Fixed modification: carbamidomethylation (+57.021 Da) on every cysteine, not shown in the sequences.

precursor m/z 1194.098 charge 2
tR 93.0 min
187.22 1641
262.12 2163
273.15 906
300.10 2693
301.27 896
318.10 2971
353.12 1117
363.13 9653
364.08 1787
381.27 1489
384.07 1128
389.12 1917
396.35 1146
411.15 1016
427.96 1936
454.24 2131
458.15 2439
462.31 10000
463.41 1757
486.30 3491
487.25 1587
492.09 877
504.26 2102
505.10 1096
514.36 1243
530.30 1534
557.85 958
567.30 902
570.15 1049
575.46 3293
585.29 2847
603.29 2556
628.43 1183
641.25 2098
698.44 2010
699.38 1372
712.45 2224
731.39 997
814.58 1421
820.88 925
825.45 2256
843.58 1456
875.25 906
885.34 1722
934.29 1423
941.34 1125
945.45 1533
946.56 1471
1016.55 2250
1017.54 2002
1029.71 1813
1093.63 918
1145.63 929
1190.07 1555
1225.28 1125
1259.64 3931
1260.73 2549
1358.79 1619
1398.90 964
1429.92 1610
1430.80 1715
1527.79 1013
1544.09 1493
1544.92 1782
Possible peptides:
#1 SVMADVLQNAVNEANQQIVTDK (very strong, 99%)
Formula: C99H167N29O37S | Calculated monoisotopic mass: 2386.1798 Da | Matched intensity: 51% | Backbone bonds with an ion: 14 of 21 | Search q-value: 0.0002 | Neutral mass: 2386.181 Da
Peak annotations: b_2 at 187.22, y_2 at 262.12, b_3-H2O at 300.10, b_3 at 318.10, y_3 at 363.13, y_3 iso1 at 364.08, b_4 at 389.12, y_4 at 462.31, y_4 iso1 at 463.41, b_5-H2O at 486.30, b_5 at 504.26, y_5 at 575.46, b_6-H2O at 585.29, b_6 at 603.29, b_7-H2O at 698.44, y_8 at 945.45, y_9 at 1016.55, y_10 at 1145.63, y_11 at 1259.64, y_11 iso1 at 1260.73, y_12 at 1358.79

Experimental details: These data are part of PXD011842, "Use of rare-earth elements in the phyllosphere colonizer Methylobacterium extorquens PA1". Sampled organism(s): Methylorubrum extorquens PA1. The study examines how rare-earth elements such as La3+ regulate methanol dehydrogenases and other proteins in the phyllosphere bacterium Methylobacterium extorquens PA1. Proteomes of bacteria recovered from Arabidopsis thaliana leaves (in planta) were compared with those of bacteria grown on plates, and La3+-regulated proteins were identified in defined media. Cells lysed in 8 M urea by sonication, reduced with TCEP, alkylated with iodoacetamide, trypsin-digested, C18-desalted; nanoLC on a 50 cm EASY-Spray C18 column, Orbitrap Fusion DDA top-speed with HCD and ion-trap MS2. Recorded for this sample: strain: PA1; material: bacterial cells. The peptides come from proteins digested with trypsin. Precursors were fragmented using HCD; instrument: Orbitrap Fusion. Expect fragment mass errors of up to 0.5 m/z.